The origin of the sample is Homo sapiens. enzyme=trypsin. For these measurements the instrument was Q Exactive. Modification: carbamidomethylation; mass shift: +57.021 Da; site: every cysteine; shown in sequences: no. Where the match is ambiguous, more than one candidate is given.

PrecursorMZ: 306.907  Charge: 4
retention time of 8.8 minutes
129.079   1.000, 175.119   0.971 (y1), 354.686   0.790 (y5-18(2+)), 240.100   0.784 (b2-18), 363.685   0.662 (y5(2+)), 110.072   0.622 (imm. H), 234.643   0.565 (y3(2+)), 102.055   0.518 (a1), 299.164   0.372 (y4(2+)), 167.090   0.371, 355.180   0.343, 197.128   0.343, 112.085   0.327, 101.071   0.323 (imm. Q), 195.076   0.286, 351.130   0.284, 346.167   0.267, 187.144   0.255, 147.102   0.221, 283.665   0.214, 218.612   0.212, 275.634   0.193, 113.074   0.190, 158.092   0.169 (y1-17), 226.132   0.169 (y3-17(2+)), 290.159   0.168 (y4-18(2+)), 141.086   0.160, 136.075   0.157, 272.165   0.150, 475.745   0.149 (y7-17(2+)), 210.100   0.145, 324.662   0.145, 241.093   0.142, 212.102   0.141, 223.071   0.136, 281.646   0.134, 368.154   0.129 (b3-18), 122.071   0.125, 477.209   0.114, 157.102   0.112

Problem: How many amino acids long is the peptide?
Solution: 9 amino acid residues.

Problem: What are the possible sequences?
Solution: EQQIEEHRR (very high)

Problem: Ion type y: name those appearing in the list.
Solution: y1, y3, y4 and y5.